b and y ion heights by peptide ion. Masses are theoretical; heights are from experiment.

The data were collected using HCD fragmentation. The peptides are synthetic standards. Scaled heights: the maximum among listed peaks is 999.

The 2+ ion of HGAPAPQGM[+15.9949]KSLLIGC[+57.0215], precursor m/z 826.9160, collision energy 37
1219.617 : 49 y11
991.478 : 37 b10
863.383 : 95 b9
790.449 : 54 y7
758.387 : 43 y15++
716.347 : 125 b8
659.326 : 199 b7
652.843 : 35 b13++
596.301 : 46 b12++
539.759 : 91 b11++
531.267 : 147 b6
462.238 : 37 y4
434.215 : 710 b5
363.178 : 46 b4
358.677 : 41 b8++
349.154 : 123 y3
266.125 : 925 b3
236.070 : 475 y2
195.088 : 999 b2
179.048 : 345 y1

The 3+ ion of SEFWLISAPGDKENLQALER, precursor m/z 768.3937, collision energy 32
1640.860 : 8 y15
1527.776 : 37 y14
1440.744 : 18 y13
1369.707 : 190 y12
1272.654 : 42 y11
1215.633 : 21 y10
1100.606 : 60 y9
1044.050 : 31 y18++
972.511 : 111 y8
970.515 : 84 y17++
877.476 : 218 y16++
863.430 : 5 b7
843.468 : 91 y7
820.934 : 321 y15++
776.398 : 15 b6
764.392 : 336 y14++
729.425 : 44 y6
720.876 : 215 y13++
685.357 : 999 y12++
663.314 : 83 b5
636.831 : 37 y11++
616.341 : 84 y5
608.320 : 26 y10++
550.807 : 39 y9++
550.230 : 112 b4
488.283 : 72 y4
417.246 : 30 y3
364.150 : 217 b3
304.162 : 27 y2
217.082 : 285 b2
175.119 : 66 y1

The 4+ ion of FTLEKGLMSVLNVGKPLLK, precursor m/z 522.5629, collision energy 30
981.646 : 118 y9
868.561 : 431 y8
863.518 : 104 y16++
798.997 : 155 y15++
789.451 : 96 b7
754.519 : 245 y7
734.950 : 292 y14++
676.366 : 81 b6
655.450 : 687 y6
649.897 : 240 y12++
647.713 : 702 b18+++
647.392 : 726 y18+++
619.345 : 45 b5
613.709 : 999 y17+++
584.377 : 398 y11++
576.015 : 136 y16+++
540.861 : 95 y10++
533.000 : 179 y15+++
491.326 : 422 y9++
491.250 : 60 b4
470.334 : 326 y4
434.784 : 172 y8++
377.763 : 58 y7++
328.229 : 53 y6++
260.197 : 94 y2
252.178 : 35 y7+++
249.123 : 351 b2
187.144 : 105 y3++
147.113 : 233 y1

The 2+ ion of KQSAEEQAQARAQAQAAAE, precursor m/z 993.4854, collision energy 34
1442.698 : 338 y14
1313.656 : 448 y13
1185.597 : 464 y12
1114.560 : 388 y11
986.501 : 347 y10
919.959 : 666 b18++
915.464 : 395 y9
884.440 : 999 b17++
872.411 : 209 b8
848.922 : 905 b16++
813.403 : 914 b15++
801.374 : 320 b7
749.374 : 327 b14++
713.855 : 332 b13++
673.315 : 285 b6
649.826 : 126 b12++
560.267 : 149 y6
544.273 : 202 b5
415.230 : 185 b4
361.172 : 102 y4
344.193 : 266 b3
290.135 : 127 y3
257.161 : 528 b2
219.098 : 364 y2
148.060 : 246 y1

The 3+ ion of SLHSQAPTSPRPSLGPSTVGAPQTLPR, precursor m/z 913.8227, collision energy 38
1577.865 : 302 y16
1280.696 : 309 y13
1223.674 : 163 y12
1201.643 : 325 y24++
1158.127 : 96 y23++
1094.098 : 323 y22++
1058.579 : 479 y21++
1039.589 : 108 y10
959.529 : 56 y19++
938.542 : 120 y9
916.013 : 195 y18++
839.473 : 335 y8
711.415 : 363 y6
624.310 : 170 b6
553.273 : 178 b5
486.303 : 121 y4
425.214 : 287 b4
385.256 : 95 y3
338.182 : 999 b3
272.172 : 448 y2
201.123 : 130 b2
175.119 : 314 y1

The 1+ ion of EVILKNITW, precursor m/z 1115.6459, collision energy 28
911.556 : 373 b8
887.535 : 117 y7
810.508 : 999 b7
774.451 : 313 y6
697.424 : 753 b6
661.367 : 411 y5
583.381 : 168 b5
533.272 : 14 y4
455.286 : 393 b4
342.202 : 732 b3
306.145 : 42 y2
229.118 : 195 b2

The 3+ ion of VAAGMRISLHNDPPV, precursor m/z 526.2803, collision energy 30
899.513 : 51 b9
739.383 : 249 y14++
703.864 : 321 y13++
681.851 : 371 b13++
668.346 : 67 y12++
633.325 : 791 b12++
575.811 : 34 b11++
518.790 : 43 b10++
312.192 : 999 y3
299.171 : 26 b4
242.150 : 46 b3
215.139 : 454 y2
171.113 : 314 b2
118.086 : 54 y1

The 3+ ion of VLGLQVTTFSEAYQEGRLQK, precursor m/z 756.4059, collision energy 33
1657.818 : 74 y14
1556.770 : 89 y13
1455.723 : 209 y12
1308.654 : 500 y11
1221.622 : 252 y10
1092.580 : 433 y9
1028.029 : 442 y18++
1021.543 : 509 y8
999.518 : 63 y17++
942.976 : 309 y16++
878.947 : 506 y15++
858.479 : 411 y7
829.413 : 667 y14++
778.889 : 311 y13++
730.421 : 462 y6
728.365 : 268 y12++
654.831 : 51 y11++
601.378 : 356 y5
546.793 : 43 y9++
511.324 : 53 b5
388.255 : 48 y3
270.181 : 999 b3
213.160 : 672 b2
147.113 : 229 y1

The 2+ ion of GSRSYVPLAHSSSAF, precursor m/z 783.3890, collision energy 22
931.500 : 352 b9
916.452 : 894 y9
860.462 : 175 b8
700.849 : 999 b14++
665.331 : 493 b13++
650.326 : 855 b6
635.278 : 371 y6
621.815 : 266 b12++
578.299 : 323 b11++
534.783 : 265 b10++
498.219 : 163 y5

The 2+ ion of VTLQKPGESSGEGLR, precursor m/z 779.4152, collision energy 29
1357.707 : 11 y13
1244.623 : 35 y12
1116.564 : 135 y11
988.469 : 999 y10
891.417 : 48 y9
853.478 : 9 b8
834.395 : 10 y8
729.881 : 52 y14++
705.353 : 36 y7
679.357 : 82 y13++
622.815 : 37 y12++
570.361 : 37 b5
558.786 : 105 y11++
494.738 : 9 y10++
442.266 : 106 b4
345.224 : 35 y3
314.207 : 25 b3
201.123 : 75 b2
175.119 : 34 y1

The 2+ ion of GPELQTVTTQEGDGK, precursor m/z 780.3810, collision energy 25
1405.681 : 91 y13
1356.628 : 58 b13
1276.638 : 273 y12
1241.601 : 15 b12
1184.579 : 42 b11
1163.554 : 658 y11
1055.537 : 26 b10
1035.495 : 999 y10
934.448 : 500 y9
927.478 : 24 b9
835.379 : 942 y8
826.430 : 50 b8
751.870 : 69 y14++
734.332 : 280 y7
725.383 : 154 b7
703.344 : 6 y13++
638.823 : 26 y12++
633.284 : 108 y6
626.314 : 130 b6
582.281 : 22 y11++
525.267 : 300 b5
505.225 : 138 y5
397.208 : 311 b4
376.183 : 171 y4
319.161 : 36 y3
284.124 : 715 b3
204.134 : 140 y2
155.081 : 196 b2
147.113 : 16 y1

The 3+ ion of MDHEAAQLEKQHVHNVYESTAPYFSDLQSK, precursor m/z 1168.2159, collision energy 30
1848.865 : 59 y16
1734.822 : 68 y15
1635.754 : 304 y14
1560.257 : 73 y27++
1517.717 : 180 b13
1514.680 : 102 b26++
1495.736 : 171 y26++
1472.690 : 187 y13
1460.217 : 132 y25++
1424.699 : 67 y24++
1418.648 : 64 b12
1360.669 : 142 y23++
1343.648 : 247 y12
1340.116 : 68 b23++
1304.127 : 95 y22++
1281.589 : 56 b11
1256.616 : 145 y11
1239.606 : 84 y21++
1210.058 : 611 b21++
1175.559 : 72 y20++
1174.540 : 131 b20++
1155.568 : 271 y10
1153.531 : 99 b10
1124.016 : 79 b19++
1111.529 : 100 y19++
1084.531 : 999 y9
1080.500 : 271 b18++
1043.000 : 47 y18++
1025.436 : 167 b9
1015.979 : 186 b17++
993.466 : 301 y17++
987.478 : 61 y8
934.447 : 563 b16++
896.393 : 166 b8
884.913 : 314 b15++
827.891 : 262 b14++
824.415 : 149 y7
783.309 : 195 b7
759.362 : 125 b13++
709.828 : 83 b12++
677.346 : 181 y6
655.250 : 290 b6
590.314 : 64 y5
584.213 : 278 b5
513.176 : 375 b4
475.287 : 337 y4
384.134 : 256 b3
362.203 : 164 y3
234.145 : 206 y2
147.113 : 61 y1

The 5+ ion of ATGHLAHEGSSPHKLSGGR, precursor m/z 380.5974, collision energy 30
851.485 : 84 y8
754.432 : 90 y7
617.373 : 450 y6
606.310 : 295 y12++
541.789 : 389 y11++
511.602 : 130 y15+++
489.278 : 999 y5
473.908 : 150 y14+++
450.229 : 121 y13+++
426.246 : 291 y8++
377.720 : 209 y7++
376.194 : 801 y4
309.190 : 180 y6++
289.162 : 256 y3
284.500 : 73 y8+++
232.140 : 67 y2
175.119 : 81 y1
173.092 : 103 b2